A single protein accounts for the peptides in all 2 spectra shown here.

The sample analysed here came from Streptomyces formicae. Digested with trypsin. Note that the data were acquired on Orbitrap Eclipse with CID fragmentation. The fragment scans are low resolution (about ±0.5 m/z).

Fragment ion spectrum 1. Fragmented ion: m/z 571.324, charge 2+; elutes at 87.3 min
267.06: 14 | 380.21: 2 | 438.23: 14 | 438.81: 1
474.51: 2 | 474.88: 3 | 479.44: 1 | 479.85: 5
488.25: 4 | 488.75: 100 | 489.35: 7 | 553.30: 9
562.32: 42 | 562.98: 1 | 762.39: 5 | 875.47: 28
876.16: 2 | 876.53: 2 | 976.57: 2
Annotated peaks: 267.06 -> y2 +TF | 380.21 -> y3 +L | 762.39 -> b5 | 875.47 -> b6 +L | 976.57 -> b7 +T | 562.32 -> parent-H2O++
Sequence: (+304.21)-VSGDVLTF [high, 99%]

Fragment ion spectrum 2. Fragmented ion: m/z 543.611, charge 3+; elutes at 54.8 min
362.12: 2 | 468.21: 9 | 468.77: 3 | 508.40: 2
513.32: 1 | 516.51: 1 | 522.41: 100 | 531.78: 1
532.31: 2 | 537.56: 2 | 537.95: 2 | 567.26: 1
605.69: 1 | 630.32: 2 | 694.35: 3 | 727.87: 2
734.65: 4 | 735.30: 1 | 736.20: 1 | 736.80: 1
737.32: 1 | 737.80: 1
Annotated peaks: 694.35 -> y5 | 468.21 -> b5++
Sequence: (+304.21)-FDRPDQM(+15.99)PFR [high, 99%]

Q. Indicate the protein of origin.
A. GH64 domain-containing protein (KY5_7068c, A0A291QKP8).

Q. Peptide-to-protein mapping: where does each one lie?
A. FDRPDQMPFR (245-254), VSGDVLTF (288-295).

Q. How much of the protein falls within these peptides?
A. They cover 18 of 412 residues (4%).